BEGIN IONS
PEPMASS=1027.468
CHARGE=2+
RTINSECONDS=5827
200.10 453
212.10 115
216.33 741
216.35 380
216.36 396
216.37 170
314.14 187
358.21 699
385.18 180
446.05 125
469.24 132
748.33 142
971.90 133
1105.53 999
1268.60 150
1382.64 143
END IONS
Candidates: {"AQNAESANYPFC(+57.02)TIEPNK": "90%"}
Calculated mass: 2052.9211 Da
Residues the ladder does not order: A1-Q2, E5-A7, P10-E15, P16-K18
Peak labels: 358.21 [y3]; 1105.53 [y9]; 1268.60 [y10]; 1382.64 [y11]; 200.10 [b2]; 314.14 [b3]; 385.18 [b4]; 469.24 [y4-H2O]; 212.10 [int(PN)]; 748.33 [int(PFC(+57.02)TIE)]

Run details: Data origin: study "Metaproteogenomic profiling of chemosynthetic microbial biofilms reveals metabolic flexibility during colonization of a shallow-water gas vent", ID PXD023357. Metaproteogenomic study of filamentous chemosynthetic microbial biofilms at a shallow-water CO2/H2S gas vent, comparing a young biofilm (grown 4 days on glass slides) with an established filament community on rocks. One sample of each stage was analysed by label-free metaproteomics, with metagenomes used for protein identification. Recorded for this sample: organism: microbial mat metagenome (Epsilon- and Gammaproteobacteria); material: filamentous microbial biofilm; setting: shallow-water marine gas vent, about 3 m depth; extract: total protein, Laemmli buffer and urea, in-gel trypsin digest; method: label-free nanoLC-MS/MS, C18, Q Exactive HF, data-dependent acquisition. The proteins were cleaved with trypsin.